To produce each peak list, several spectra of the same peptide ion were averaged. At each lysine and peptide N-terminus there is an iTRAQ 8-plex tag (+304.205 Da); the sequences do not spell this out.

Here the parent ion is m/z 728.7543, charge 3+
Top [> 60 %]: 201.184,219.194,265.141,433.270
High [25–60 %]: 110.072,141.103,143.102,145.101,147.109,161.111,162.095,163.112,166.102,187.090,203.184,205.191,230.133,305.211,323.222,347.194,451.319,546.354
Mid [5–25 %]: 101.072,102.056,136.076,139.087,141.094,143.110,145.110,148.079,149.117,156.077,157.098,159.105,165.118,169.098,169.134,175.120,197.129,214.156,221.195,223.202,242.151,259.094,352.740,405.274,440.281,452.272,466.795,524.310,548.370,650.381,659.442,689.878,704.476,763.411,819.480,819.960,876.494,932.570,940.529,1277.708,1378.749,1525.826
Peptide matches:
- QILFTTEDIDRPK, probability 0.99
Elemental formula: C84[13C]14H162N24[15N]2O29
Calculated monoisotopic mass: 2183.2411 Da
Matched intensity: 27%
Source protein: Sulfur carrier protein ThiS adenylyltransferase (thiF, P30138)
Residues: 71-83
Organism: Escherichia coli
Marked peaks:
* 451.319 = y1
* 548.370 = y2
* 704.476 = y3
* 352.740 = y3^2
* 932.570 = y5
* 466.795 = y5^2
* 524.310 = y6^2
* 1277.708 = y8
* 1378.749 = y9
* 689.878 = y9^2
* 1525.826 = y10
* 763.411 = y10^2
* 819.960 = y11^2
* 876.494 = y12^2
* 433.270 = b1
* 546.354 = b2
* 659.442 = b3
* 405.274 = a1
* 101.072 = imm. Q
* 102.056 = imm. E
* 305.211 = cleaved tag

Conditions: Species of origin: Escherichia coli. MS/MS fragmentation: HCD.